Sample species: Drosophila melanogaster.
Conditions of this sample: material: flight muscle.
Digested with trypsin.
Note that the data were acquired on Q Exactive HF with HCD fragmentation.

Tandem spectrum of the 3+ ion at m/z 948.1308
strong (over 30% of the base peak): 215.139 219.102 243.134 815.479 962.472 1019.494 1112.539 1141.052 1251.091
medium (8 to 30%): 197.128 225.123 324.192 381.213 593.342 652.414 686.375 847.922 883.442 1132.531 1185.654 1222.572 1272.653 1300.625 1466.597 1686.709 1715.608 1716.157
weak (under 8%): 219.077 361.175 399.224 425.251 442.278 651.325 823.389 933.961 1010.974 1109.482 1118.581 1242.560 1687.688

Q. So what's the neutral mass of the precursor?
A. 2841.371 Da. Working: subtract the proton mass 1.00728 from the m/z, then multiply by 3.

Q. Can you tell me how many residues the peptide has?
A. A total of 25 residues.

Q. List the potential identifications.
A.
1. EIVGYGWNGTAC(+57.02)YADRVDYPLPAVR (confidence 99%)

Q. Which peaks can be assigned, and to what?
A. 215.139 a2, 225.123 b2-H2O, 243.134 b2, 324.192 b3-H2O, 381.213 b4-H2O, 399.224 b4, 425.251 y4-NH3, 442.278 y4, 593.342 y10 2+, 652.414 y6, 686.375 y12 2+, 815.479 y7, 847.922 y14 2+, 883.442 y15 2+, 933.961 y16 2+, 962.472 y17 2+, 1010.974 y18-NH3 2+, 1019.494 y18 2+, 1112.539 y19 2+, 1132.531 y20-NH3 2+, 1141.052 y20 2+, 1222.572 y21 2+, 1242.560 y22-NH3 2+, 1251.091 y22 2+, 1300.625 y23 2+

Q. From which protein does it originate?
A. Cytochrome c oxidase subunit 4 (COX4, Q9VIQ8), residues 40 to 64.

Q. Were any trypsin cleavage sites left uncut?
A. 1 missed, following R16.